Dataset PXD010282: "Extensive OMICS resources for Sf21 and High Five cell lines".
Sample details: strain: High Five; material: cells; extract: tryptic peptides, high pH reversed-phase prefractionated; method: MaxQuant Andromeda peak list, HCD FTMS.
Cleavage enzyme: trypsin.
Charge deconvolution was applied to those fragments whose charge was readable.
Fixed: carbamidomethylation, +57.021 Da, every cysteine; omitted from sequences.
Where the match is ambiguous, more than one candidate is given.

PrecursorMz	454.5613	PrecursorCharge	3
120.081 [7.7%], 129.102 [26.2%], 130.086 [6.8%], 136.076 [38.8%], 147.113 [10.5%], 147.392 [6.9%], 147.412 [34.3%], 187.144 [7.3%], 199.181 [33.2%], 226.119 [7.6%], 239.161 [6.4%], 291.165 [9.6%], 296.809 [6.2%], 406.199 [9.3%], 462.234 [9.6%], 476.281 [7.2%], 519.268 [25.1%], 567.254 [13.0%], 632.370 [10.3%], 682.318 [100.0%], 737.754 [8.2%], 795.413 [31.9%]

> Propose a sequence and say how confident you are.
KDGEHYIIN[+0.9840]GSK
ID confidence: very high

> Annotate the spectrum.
{"y1-H2O+": 129.102, "y1-NH3+": 130.086, "immonium Y": 136.076, "y1+": 147.113, "b2-H2O+": 226.119, "y3+": 291.165, "y4+": 406.199, "y5+": 519.268, "b5+": 567.254, "y6+": 632.370, "y7+": 795.413}

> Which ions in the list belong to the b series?
b5.

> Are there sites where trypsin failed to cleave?
1 skipped, after K1.

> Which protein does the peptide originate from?
Short/branched chain specific acyl-CoA dehydrogenase, mitochondrial (LOC113505313, A0A7E5WSI0, Trichoplusia ni), residues 177 to 188.